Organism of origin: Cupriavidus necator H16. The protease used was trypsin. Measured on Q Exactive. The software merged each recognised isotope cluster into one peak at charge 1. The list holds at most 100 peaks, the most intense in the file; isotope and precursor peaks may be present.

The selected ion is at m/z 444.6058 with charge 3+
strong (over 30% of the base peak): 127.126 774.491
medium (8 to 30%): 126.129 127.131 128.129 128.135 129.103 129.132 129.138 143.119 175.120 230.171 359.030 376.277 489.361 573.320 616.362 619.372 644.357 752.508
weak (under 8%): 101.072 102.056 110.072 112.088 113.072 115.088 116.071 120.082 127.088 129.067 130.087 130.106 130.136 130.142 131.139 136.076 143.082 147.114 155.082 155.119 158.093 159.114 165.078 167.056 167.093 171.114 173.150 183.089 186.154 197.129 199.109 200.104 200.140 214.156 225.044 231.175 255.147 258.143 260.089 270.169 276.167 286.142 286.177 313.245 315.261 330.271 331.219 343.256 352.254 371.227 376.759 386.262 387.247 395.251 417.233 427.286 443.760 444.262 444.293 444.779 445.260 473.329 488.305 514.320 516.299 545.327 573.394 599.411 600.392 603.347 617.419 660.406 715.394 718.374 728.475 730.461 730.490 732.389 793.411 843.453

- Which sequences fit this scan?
  (+229.16)-TNAGAAQLK(+229.16)
How sure: 0.99

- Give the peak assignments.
  101.072 (imm(Q)) | 126.129 (reporter) | 127.126 (reporter) | 127.131 (reporter) | 128.129 (reporter) | 128.135 (reporter) | 129.132 (reporter) | 129.138 (reporter) | 130.136 (reporter) | 130.142 (reporter) | 131.139 (reporter) | 200.104 (internal AGA) | 230.171 (intact tag) | 231.175 (intact tag M+1) | 331.219 (b(1)+) | 376.277 (y(1)+) | 488.305 (a(3)+) | 489.361 (y(2)+) | 516.299 (b(3)+) | 545.327 (a(4)+) | 573.320 (b(4)+) | 599.411 (y(3)-H2O+) | 600.392 (y(3)-NH3+) | 616.362 (a(5)+) | 617.419 (y(3)+) | 644.357 (b(5)+) | 715.394 (b(6)+) | 843.453 (b(7)+)

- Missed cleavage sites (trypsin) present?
  There are none.

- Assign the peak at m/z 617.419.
  m/z 617.419, ion y(3)+, the last 3 residues (QLK), charge 1+.